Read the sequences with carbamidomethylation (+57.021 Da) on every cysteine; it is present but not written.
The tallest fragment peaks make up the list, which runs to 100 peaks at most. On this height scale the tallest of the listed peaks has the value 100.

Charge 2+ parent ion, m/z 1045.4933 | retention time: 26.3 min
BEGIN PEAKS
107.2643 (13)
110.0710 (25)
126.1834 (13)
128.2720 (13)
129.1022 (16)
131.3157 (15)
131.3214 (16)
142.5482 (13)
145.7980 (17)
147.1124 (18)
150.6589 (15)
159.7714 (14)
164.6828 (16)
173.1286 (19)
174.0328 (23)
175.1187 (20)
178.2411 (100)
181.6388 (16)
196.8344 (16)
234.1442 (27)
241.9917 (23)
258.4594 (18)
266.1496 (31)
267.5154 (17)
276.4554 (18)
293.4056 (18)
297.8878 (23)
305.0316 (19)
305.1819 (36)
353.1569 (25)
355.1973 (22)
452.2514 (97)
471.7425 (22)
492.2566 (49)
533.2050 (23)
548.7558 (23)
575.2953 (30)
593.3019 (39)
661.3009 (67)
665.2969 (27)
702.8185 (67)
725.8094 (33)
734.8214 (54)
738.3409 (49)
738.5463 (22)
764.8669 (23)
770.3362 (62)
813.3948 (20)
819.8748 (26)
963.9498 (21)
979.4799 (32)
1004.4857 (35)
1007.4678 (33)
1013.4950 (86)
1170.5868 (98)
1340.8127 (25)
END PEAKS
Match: (+26)-VTGAHTYGGHGEQM(ox)AVFASK - 85%
Mods: an acetaldehyde adduct on the N-terminus and oxidation on M14
Monoisotopic mass: 2088.9687 Da
Error: +1.6 ppm
Cleavages seen: 12 of 19
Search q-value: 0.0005
Precursor neutral mass: 2088.972 Da
Order taken from the database: V1-A4, Y7-G8, G9-H10, G11-Q13
Identified fragments: 110.0710 [Imm-H]; 129.1022 [y1-H2O]; 147.1124 [y1]; 234.1442 [y2]; 266.1496 [b3-H2O]; 305.1819 [y3]; 355.1973 [b4]; 452.2514 [y4]; 492.2566 [b5]; 575.2953 [b6-H2O]; 593.3019 [b6]; 661.3009 [b13++]; 725.8094 [b14-H2O++]; 734.8214 [b14++]; 770.3362 [b15++]; 813.3948 [b8]; 819.8748 [b16++]; 979.4799 [a10]; 1007.4678 [b10]; 1013.4950 [prec-CH4SO++]

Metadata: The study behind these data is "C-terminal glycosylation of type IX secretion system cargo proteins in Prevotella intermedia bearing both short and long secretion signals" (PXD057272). Biological source: Prevotella intermedia ATCC 25611 = DSM 20706. The sample: strain: ATCC 25611; medium: brain-heart infusion and tryptic soy broth with hemin, vitamin K and cysteine; time: 24 h growth. Protease used: trypsin. The instrument used was Orbitrap Fusion Lumos.